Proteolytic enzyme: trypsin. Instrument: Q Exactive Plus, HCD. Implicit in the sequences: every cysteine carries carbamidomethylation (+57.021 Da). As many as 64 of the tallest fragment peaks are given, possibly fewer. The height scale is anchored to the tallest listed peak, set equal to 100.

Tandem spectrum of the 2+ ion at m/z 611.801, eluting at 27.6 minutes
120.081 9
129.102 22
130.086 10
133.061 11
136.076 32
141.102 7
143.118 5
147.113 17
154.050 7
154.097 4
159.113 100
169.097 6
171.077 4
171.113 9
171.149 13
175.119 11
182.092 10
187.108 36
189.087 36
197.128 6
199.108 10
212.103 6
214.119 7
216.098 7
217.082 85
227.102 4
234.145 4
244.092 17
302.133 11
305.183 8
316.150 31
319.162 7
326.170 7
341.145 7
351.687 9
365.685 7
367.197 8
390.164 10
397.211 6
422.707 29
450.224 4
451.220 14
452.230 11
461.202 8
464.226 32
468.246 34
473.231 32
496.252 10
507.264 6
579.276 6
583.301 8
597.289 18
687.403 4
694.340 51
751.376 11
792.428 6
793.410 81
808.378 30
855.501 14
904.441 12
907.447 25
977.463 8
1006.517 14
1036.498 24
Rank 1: SEVVNPEYASK
Estimated confidence: 0.99
Modified residues: none; Elemental formula: C53H83N13O20; Intensity explained: 42%; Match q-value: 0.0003; Observed mass: 1221.587 Da
Assignments:
147.113: y(1) +K
234.145: y(2) +S
305.183: y(3) +A
468.246: y(4) +Y
597.289: y(5) +E
694.340: y(6) +P
808.378: y(7) +N
907.447: y(8) +V
1006.517: y(9) +V
217.082: b(2) +SE
316.150: b(3) +V
129.102: y(1)-H2O
130.086: y(1)-NH3
451.220: y(4)-NH3
579.276: y(5)-H2O
397.211: b(4)-H2O
189.087: a(2)
341.145: internal NPE
390.164: internal PEY
461.202: internal PEYA
136.076: Imm-Y